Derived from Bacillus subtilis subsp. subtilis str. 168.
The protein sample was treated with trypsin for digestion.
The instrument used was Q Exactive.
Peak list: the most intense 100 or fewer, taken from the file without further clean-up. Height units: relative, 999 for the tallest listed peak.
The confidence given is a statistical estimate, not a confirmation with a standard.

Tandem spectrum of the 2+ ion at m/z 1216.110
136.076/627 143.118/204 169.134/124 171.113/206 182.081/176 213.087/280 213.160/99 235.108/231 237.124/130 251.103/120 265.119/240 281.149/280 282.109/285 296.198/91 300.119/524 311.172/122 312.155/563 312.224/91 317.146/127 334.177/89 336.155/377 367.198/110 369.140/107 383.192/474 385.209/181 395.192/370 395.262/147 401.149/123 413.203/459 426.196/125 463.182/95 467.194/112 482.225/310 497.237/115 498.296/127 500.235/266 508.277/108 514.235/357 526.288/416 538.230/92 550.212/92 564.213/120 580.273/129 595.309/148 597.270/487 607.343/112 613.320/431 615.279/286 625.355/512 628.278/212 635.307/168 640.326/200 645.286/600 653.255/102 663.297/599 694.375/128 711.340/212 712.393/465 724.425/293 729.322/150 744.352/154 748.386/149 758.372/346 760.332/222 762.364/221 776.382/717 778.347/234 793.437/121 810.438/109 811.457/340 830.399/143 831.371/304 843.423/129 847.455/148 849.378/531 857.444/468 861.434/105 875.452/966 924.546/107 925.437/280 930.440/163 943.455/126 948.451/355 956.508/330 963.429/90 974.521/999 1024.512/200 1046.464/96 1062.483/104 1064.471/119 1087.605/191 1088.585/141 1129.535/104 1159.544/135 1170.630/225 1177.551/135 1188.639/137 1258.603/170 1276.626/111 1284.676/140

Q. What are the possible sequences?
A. YSPDSIIVVLTNPVDAMTYAVY - 0.99

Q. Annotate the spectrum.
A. b9 at 974.521; b8 at 875.452; b7 at 776.382; Y immonium at 136.076; b6-H2O at 645.286; b6 at 663.297; int PVD at 312.155; int SPD at 300.119; int PDSIIV at 625.355; int PVDA at 383.192; b8-H2O at 857.444; int PDSI at 413.203; int PDSII at 526.288; int TYA at 336.155; int PVDAM at 514.235; b7-H2O at 758.372; b9-H2O at 956.508; int PVDAMT at 615.279; int SPD-H2O at 282.109; y2 at 281.149; b11-H2O at 1170.630; b10 at 1087.605; y1 at 182.081; a6 at 635.307; y6-H2O at 729.322; a7 at 748.386; a8 at 847.455; b12-H2O at 1284.676; b11 at 1188.639; int NPVD at 426.196; int NPV at 311.172; b2 at 251.103; y4-H2O at 497.237; int AMTY at 467.194; y10 at 1129.535; b4 at 463.182; b5 at 550.212; y3-H2O at 334.177

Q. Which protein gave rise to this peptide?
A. Malate dehydrogenase (mdh, P49814), residues 114 to 135.

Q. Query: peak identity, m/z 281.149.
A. For m/z 281.149, the assignment is y2: the last 2 residues (VY), charge 1+.